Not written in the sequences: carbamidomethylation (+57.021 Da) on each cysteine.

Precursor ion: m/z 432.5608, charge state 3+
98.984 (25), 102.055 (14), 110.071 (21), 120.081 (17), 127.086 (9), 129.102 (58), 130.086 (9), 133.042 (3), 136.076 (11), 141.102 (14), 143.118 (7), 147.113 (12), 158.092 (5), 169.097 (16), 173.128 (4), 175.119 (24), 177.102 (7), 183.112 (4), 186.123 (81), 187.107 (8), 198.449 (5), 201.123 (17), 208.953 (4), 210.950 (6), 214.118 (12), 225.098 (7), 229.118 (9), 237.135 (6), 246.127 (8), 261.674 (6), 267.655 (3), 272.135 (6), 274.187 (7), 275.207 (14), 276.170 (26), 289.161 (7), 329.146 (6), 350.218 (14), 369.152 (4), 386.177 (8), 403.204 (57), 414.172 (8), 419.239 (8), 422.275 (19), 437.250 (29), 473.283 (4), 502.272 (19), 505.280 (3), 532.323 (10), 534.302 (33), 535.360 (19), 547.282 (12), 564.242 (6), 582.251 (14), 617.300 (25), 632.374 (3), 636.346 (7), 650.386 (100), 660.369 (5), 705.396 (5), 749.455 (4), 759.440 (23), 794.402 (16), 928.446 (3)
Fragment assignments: 175.119 y1, 289.161 y2, 403.204 y3, 502.272 y4, 617.300 y5, 350.218 b3, 437.250 b4, 794.402 b7, 158.092 y1-NH3, 272.135 y2-NH3, 386.177 y3-NH3, 928.446 y8-H2O, 419.239 b4-H2O, 532.323 b5-H2O, 102.055 E immonium, 110.071 H immonium
Proposed peptide: LVHSLEDVNNR - 0.99
PTMs: none; Precursor mass error: -1.8 ppm; Cleavages seen: 7 of 10; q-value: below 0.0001; Observed mass: 1294.661 Da
Another precursor seems to contribute: NVDIFKK [z=2] - 147.113 y1, 214.118 b2, 275.207 y2, 329.146 b3, 422.275 y3, 535.360 y4, 650.386 y5, 749.455 y6

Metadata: The sample originates from Schistosoma mansoni. Sample details: material: esophageal fragment of adult worm; time: adult, 45 days after mouse infection. Protein cleavage by trypsin. What were the spectra measured on? Q Exactive HF.